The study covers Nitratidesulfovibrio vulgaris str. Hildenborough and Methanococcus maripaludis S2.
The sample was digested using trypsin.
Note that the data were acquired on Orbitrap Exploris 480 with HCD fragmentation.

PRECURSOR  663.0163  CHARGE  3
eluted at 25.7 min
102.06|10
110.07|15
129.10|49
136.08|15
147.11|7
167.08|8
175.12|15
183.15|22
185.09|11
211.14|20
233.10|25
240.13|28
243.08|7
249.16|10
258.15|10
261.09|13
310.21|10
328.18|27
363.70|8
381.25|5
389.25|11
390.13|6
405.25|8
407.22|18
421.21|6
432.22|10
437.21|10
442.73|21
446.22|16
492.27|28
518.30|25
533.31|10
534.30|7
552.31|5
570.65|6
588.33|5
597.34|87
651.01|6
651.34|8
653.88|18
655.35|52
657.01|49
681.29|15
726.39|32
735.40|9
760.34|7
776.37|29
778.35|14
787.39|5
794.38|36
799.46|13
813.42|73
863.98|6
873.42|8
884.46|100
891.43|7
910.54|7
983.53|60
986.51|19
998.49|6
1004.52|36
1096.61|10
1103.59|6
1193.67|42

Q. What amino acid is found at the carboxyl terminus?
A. Arginine, written R.

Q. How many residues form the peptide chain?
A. 17 residues in total.

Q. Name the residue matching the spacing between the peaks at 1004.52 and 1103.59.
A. Gap: 99.07 | Match: valine (V) | Residue mass: 99.07

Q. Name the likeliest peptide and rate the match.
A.
#1 EMEKYIPIVASAHETIR (prob. 0.99)

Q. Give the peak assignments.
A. y1 (175.12), y3 (389.25), y4 (518.30), y5 (655.35), y5^2 (328.18), y6 (726.39), y6^2 (363.70), y7 (813.42), y7^2 (407.22), y8 (884.46), y8^2 (442.73), y9 (983.53), y9^2 (492.27), y10 (1096.61), y11 (1193.67), y11^2 (597.34), y12^2 (653.88), y13^2 (735.40), y14^2 (799.46), y14^3 (533.31), y15^2 (863.98), b2 (261.09), b3 (390.13), b5 (681.29), b6 (794.38), b7 (891.43), b7^2 (446.22), b8 (1004.52), b9 (1103.59), y11-H2O^2 (588.33), b2-H2O (243.08), b6-H2O (776.37), b7-H2O (873.42), b7-H2O^2 (437.21), b8-H2O (986.51), a1 (102.06), a2 (233.10), precursor-H2O^3 (657.01), int(IP-CO) (183.15), int(IP) (211.14), int(EK-H2O) (240.13), int(EK) (258.15), int(PIV) (310.21), int(PIVA) (381.25), int(KYI) (405.25), int(EKY) (421.21), immonium H (110.07), immonium Y (136.08)